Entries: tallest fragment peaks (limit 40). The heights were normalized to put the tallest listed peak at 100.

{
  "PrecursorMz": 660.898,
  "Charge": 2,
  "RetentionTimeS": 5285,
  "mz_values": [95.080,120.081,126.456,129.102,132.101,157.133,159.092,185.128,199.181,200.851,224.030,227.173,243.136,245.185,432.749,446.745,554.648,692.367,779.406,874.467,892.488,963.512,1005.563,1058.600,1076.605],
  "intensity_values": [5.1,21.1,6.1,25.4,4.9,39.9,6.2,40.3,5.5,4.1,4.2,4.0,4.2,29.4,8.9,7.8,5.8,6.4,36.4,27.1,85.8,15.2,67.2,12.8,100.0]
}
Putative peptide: ALLEQHSLLALL
P(correct): 0.99
Chemical formula: C61H105N15O17 | Theoretical neutral mass: 1319.7813 Da | Matched intensity: 81% | From protein: BTB domain-containing protein (SMACR_07310, A0A8S8ZHR1) | Species: Sordaria macrospora | Precursor neutral mass: 1319.781 Da | Peptide ends: one end was not made by the enzyme
Fragment matches:
* 132.101 = y1
* 157.133 = a2
* 185.128 = b2
* 227.173 = y2-H2O
* 245.185 = y2
* 446.745 = b8 2+
* 692.367 = b6
* 779.406 = b7
* 874.467 = b8-H2O
* 892.488 = b8
* 1005.563 = b9
* 1058.600 = b10-H2O
* 1076.605 = b10

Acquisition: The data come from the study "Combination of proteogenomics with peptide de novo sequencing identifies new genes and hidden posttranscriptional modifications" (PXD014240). Species of origin: Sordaria macrospora. Experimental condition: strain: R19027 (wild type); genotype: wild type; genome: PRJNA391581; material: mycelium; time: 7 days; medium: BMM liquid medium; method: trypsin digestion, pH 8. The proteins had been digested by trypsin.